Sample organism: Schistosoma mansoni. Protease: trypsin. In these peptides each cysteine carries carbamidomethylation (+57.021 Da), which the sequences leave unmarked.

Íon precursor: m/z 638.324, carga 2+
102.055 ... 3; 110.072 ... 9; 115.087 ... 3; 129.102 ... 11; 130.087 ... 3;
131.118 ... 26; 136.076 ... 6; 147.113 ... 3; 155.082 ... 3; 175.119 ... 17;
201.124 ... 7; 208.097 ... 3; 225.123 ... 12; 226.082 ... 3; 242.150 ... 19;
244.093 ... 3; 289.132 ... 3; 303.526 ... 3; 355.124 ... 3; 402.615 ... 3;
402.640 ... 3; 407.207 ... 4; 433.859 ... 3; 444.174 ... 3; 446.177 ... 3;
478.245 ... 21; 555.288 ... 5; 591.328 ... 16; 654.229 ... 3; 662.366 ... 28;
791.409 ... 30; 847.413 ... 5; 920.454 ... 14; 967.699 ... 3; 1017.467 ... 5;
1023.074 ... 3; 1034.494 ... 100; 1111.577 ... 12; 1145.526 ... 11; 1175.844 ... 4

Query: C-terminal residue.
R, that is, arginine.

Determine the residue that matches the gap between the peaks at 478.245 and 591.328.
The gap is 113.083, which matches leucine or isoleucine (L/I), residue mass 113.084.

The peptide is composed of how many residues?
Length: 11 residues.

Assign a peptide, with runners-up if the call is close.
LQNEQ[Deamidated]AIATMR, 99%

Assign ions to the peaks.
y9+: 1034.494
y7+: 791.409
y6+: 662.366
y4+: 478.245
b2+: 242.150
y1+: 175.119
y5+: 591.328
y8+: 920.454
b2-NH3+: 225.123
y10-NH3+: 1145.526
y9-NH3+: 1017.467
y3+: 407.207
imm(E): 102.055
internal NE: 244.093
internal NEQ[Deamidated]A: 444.174
y2-NH3+: 289.132
internal NE-H2O: 226.082